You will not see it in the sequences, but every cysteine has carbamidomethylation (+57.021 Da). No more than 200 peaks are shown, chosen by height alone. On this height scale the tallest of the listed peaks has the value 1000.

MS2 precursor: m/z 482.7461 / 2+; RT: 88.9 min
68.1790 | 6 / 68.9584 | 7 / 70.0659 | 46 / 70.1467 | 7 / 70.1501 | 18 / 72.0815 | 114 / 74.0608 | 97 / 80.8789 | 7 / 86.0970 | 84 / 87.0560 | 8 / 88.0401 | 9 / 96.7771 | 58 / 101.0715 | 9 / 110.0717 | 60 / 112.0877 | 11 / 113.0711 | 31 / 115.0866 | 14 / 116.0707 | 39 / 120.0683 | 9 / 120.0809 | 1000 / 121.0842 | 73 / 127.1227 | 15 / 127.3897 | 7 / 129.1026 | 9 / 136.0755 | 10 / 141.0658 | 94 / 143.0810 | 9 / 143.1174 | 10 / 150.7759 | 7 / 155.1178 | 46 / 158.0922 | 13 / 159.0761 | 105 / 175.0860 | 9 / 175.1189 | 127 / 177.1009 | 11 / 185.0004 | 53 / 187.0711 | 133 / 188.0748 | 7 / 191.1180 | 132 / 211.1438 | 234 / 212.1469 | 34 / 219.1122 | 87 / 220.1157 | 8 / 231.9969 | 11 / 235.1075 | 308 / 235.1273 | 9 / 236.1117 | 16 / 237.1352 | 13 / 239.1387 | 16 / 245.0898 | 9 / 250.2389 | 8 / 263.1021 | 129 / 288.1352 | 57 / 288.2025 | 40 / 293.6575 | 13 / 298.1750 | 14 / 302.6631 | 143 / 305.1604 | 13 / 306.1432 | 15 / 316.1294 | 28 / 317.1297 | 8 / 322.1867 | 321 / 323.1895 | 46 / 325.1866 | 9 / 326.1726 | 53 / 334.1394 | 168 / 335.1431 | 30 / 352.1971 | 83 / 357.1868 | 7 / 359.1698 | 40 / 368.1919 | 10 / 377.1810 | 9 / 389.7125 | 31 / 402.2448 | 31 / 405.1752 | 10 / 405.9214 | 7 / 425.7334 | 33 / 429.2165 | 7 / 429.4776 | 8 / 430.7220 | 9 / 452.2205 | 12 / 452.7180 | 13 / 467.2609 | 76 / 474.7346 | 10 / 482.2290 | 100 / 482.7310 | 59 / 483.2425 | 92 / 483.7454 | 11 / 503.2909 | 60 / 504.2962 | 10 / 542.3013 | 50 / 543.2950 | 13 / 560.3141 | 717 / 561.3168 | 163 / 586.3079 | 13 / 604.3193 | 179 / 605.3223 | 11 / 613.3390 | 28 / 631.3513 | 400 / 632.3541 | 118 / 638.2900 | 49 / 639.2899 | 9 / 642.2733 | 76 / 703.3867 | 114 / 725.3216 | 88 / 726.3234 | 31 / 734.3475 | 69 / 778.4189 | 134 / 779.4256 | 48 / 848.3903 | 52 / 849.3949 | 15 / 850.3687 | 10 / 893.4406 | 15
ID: ADFAGTNLR (99%)
Mods: none; Monoisotopic mass: 963.4774 Da; Error: +0.3 ppm; Bond coverage: 8 of 8; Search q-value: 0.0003
Fragment assignments:
| m/z | ion |
|---|---|
| 74.0608 | imm T |
| 86.0970 | imm L/I |
| 87.0560 | imm N |
| 88.0401 | imm D |
| 112.0877 | imm R-NH3 |
| 120.0809 | imm F |
| 121.0842 | imm F M+1 |
| 158.0922 | y1-NH3 |
| 159.0761 | a2 |
| 175.1189 | y1 |
| 187.0711 | b2 |
| 188.0748 | b2 M+1 |
| 191.1180 | internal FA-CO |
| 219.1122 | internal FA |
| 220.1157 | internal FA M+1 |
| 235.1075 | internal DF-CO |
| 236.1117 | internal DF-CO M+1 |
| 263.1021 | internal DF |
| 288.2025 | y2 |
| 306.1432 | a3 |
| 316.1294 | b3-H2O |
| 317.1297 | b3-H2O M+1 |
| 334.1394 | b3 |
| 335.1431 | b3 M+1 |
| 377.1810 | a4 |
| 389.7125 | y7 2+ |
| 402.2448 | y3 |
| 405.1752 | b4 |
| 503.2909 | y4 |
| 504.2962 | y4 M+1 |
| 542.3013 | y5-H2O |
| 560.3141 | y5 |
| 561.3168 | y5 M+1 |
| 613.3390 | y6-H2O |
| 631.3513 | y6 |
| 632.3541 | y6 M+1 |
| 778.4189 | y7 |
| 779.4256 | y7 M+1 |
| 893.4406 | y8 |

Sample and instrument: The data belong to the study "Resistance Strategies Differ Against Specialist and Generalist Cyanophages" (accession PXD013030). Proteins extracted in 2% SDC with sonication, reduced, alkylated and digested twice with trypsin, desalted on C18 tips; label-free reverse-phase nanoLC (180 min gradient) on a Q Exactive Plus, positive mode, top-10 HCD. Sample conditions: organism: Synechococcus; treatment: cyanophage infection. The proteins underwent trypsin digestion. Peptide fragmentation: HCD.